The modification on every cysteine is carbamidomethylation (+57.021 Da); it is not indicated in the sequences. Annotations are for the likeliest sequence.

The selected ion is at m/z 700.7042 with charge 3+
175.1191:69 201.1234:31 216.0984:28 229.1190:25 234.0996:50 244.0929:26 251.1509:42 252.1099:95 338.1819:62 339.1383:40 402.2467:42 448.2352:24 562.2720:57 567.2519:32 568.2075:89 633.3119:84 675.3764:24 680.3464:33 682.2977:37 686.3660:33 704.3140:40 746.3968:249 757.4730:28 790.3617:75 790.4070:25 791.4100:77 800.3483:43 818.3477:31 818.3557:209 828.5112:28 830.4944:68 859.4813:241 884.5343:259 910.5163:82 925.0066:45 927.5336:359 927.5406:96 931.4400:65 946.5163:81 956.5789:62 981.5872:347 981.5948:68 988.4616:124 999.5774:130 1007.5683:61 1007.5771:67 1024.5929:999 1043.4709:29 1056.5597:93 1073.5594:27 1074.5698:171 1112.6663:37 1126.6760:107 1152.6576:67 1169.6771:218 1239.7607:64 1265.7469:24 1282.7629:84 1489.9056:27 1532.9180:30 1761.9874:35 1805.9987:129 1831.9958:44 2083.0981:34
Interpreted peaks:
* 175.1191 = y1 +R
* 757.4730 = y6
* 828.5112 = y7 +A
* 999.5774 = y9 +GN
* 1112.6663 = y10 +L
* 1169.6771 = y11 +G
* 1282.7629 = y12 +L
* 1532.9180 = y14 +IH
* 1761.9874 = y17 +GGD
* 925.0066 = y18²⁺ +S
* 252.1099 = b3 +GGH
* 339.1383 = b4 +S
* 568.2075 = b7 +GGD
* 818.3557 = b9 +IH
* 931.4400 = b10 +L
* 988.4616 = b11 +G
* 1152.6576 = y11-NH3
* 1265.7469 = y12-NH3
* 1831.9958 = y18-NH3
* 234.0996 = b3-H2O
* 800.3483 = b9-H2O
* 790.3617 = a9
Likeliest peptide: GGHSGGDIHLGLGNANK[+43.0058]LLAR, medium
Observed mass: 2099.091 Da

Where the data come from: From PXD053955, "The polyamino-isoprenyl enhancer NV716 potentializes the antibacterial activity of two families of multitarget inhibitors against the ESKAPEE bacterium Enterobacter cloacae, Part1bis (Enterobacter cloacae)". The specimen is from Enterobacter cloacae. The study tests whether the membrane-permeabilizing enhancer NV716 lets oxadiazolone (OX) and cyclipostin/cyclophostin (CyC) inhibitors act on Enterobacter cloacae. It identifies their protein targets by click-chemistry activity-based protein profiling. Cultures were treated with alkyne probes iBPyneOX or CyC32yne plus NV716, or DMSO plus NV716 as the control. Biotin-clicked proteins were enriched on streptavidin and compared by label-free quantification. Sample details: strain: ATCC 23355; material: cell lysate; extract: streptavidin enrichment of click-labelled proteins. Enzymatic digestion was performed using trypsin. Instrument for these spectra: Q Exactive Plus. Where isotope peaks gave a fragment's charge, it was converted to its singly charged m/z.